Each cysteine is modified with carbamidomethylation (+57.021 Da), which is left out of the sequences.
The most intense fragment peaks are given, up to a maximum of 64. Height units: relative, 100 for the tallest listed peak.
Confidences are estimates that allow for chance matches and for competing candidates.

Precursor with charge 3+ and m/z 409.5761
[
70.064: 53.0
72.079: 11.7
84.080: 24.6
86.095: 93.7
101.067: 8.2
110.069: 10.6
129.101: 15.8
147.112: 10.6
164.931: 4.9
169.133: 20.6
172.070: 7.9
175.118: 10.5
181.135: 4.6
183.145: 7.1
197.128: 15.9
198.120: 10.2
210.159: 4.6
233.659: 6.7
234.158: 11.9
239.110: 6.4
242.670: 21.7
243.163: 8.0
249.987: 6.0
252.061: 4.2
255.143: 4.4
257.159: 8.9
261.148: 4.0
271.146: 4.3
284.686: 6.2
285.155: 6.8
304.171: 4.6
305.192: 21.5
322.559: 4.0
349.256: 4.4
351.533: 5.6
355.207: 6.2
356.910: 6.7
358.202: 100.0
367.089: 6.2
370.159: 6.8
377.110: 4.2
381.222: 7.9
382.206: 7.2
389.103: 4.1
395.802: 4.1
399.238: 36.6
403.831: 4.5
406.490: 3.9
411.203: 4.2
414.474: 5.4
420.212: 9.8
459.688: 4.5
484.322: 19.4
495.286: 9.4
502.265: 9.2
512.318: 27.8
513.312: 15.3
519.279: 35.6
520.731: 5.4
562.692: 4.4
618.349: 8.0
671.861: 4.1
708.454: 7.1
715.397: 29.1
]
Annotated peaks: y1 at 147.112; y4 at 420.212; y5 at 519.279; y6 at 618.349; y7 at 715.397; y7++ at 358.202; b4 at 399.238; b5 at 512.318; b6++ at 305.192; b7 at 708.454; y1-H2O at 129.101; b2-H2O at 210.159; b4-H2O at 381.222; b4-NH3 at 382.206; b5-NH3 at 495.286; internal PV-CO at 169.133; internal PV at 197.128; internal NGI at 285.155; immonium P at 70.064; immonium V at 72.079; immonium K-NH3 at 84.080; immonium L/I at 86.095
Assignment: KVNGIPVVDGTK
Estimated confidence: 99%
Modified residues: none
Formula: C54H95N15O17
Calculated monoisotopic mass: 1225.7030 Da
Share of listed intensity explained: 65%
Species: Haloferax mediterranei
Precursor neutral mass: 1225.706 Da
Residues whose order the peaks leave open: K1-G4, D9-T11

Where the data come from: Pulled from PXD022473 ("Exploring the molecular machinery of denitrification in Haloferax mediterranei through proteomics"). Species: Haloferax mediterranei ATCC 33500. Digestion was done with trypsin. The spectra were recorded with CID fragmentation.